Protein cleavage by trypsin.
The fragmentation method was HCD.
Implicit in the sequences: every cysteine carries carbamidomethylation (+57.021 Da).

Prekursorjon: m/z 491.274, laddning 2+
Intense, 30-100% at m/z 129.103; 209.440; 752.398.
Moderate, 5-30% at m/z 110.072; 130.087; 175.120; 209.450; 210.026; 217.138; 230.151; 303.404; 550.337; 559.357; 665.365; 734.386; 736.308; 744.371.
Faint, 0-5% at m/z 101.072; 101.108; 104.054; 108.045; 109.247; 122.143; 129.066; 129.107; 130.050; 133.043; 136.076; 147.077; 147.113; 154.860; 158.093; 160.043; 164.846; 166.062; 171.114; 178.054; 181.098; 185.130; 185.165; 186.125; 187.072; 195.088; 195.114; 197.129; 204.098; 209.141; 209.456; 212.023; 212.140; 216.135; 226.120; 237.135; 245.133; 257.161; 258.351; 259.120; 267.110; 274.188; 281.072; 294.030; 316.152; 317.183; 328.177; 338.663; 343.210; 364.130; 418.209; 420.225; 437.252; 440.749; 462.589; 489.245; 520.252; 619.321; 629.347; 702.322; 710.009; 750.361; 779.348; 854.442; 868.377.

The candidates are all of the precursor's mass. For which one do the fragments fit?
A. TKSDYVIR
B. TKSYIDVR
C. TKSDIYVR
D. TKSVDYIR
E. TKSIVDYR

Candidate C: TKSDIYVR. Matches among the b and y ions: 7 for A, 7 for B, 9 for C, 6 for D and 6 for E.

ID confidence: 99%
Interpreted peaks: 175.12 is y1 +R, 274.19 is y2 +V, 437.25 is y3 +Y, 550.34 is y4 +I, 665.37 is y5 +D, 752.40 is y6 +S, 440.75 is y7++ +K, 230.15 is b2 +TK, 317.18 is b3 +S, 158.09 is y1-NH3, 257.16 is y2-NH3, 420.23 is y3-NH3, 734.39 is y6-H2O, 212.14 is b2-H2O, 316.15 is int(SDI), 101.11 is Imm-K, 136.08 is Imm-Y